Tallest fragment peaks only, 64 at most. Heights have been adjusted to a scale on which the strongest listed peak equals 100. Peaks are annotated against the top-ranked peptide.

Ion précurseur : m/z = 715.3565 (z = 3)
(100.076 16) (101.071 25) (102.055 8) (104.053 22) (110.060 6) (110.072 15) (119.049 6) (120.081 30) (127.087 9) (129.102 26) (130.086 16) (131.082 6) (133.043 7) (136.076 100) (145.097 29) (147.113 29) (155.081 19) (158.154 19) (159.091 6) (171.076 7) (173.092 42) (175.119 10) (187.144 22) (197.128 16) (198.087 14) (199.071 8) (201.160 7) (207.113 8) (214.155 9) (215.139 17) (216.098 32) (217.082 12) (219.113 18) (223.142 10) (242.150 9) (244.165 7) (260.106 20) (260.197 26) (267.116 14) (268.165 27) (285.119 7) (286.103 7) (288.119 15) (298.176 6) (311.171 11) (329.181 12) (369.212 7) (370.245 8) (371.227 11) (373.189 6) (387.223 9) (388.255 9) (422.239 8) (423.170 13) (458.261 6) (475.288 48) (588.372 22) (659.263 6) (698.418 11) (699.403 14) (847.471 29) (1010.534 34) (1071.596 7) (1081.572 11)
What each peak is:
101.071  immonium Q
104.053  immonium M
129.102  y1-H2O
130.086  y1-NH3
136.076  immonium Y
145.097  a2
147.113  y1
155.081  b2-H2O
173.092  b2
187.144  internal-TL-CO
197.128  internal-TL-H2O
198.087  internal-NT-H2O
199.071  internal-DT-H2O
214.155  internal-QL-CO
215.139  internal-TL
216.098  internal-NT
217.082  internal-DT
242.150  internal-QL
260.106  internal-MQ
260.197  y2
268.165  b3-H2O
288.119  internal-TAD
311.171  internal-QLS-H2O
329.181  internal-QLS
369.212  b4-H2O
370.245  y3-H2O
371.227  y3-NH3
373.189  internal-MQL
387.223  b4
388.255  y3
423.170  internal-YMQ
458.261  b5
475.288  y4
588.372  y5
698.418  y6-H2O
699.403  y6-NH3
847.471  y7
1010.534  y8
1081.572  y9
Putative IDs:
  ATLTADTSSNTAYMQLSQLK (0.99)
Modified residues: none; Formula: C90H150N24O34S; Backbone bonds with an ion: 11 of 19; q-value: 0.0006; Precursor neutral mass: 2143.048 Da

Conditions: Species of origin: Rattus norvegicus. Sample conditions: method: nanoLC-MS/MS, data-dependent acquisition, label-free. Cleavage enzyme: trypsin.